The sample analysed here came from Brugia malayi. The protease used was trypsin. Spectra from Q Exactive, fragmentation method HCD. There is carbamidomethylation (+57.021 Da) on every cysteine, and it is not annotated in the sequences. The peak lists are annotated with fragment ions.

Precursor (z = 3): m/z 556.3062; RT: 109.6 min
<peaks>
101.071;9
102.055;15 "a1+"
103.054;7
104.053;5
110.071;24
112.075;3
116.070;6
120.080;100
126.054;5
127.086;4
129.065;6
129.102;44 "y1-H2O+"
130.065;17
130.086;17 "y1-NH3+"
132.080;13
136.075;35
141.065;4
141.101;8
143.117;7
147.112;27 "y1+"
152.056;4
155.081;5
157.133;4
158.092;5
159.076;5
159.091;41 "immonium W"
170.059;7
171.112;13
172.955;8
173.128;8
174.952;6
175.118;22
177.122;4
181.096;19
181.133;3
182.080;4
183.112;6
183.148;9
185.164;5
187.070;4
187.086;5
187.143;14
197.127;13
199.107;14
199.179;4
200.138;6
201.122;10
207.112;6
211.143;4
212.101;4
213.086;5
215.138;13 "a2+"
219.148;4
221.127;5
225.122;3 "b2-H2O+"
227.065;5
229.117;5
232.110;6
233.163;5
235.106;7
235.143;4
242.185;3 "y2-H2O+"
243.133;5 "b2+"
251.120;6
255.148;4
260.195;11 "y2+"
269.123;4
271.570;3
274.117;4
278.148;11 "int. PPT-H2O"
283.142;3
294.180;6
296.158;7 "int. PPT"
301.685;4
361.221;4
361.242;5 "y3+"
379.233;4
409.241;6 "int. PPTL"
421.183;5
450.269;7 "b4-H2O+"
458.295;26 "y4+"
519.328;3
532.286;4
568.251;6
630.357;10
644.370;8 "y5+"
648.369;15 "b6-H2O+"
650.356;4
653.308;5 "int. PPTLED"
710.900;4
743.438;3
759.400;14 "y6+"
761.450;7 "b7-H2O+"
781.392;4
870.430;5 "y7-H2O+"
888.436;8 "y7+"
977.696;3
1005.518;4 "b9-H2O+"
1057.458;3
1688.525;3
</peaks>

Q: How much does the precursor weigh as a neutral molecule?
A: 1665.897 Da, the result of (m/z minus 1.00728) times 3.

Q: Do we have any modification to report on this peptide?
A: No, none to report.

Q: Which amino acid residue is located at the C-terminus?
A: Lysine, i.e. K.

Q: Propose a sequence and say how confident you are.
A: ELKPPTLEDWPTIK
Match confidence: almost certain
Not ruled out: none close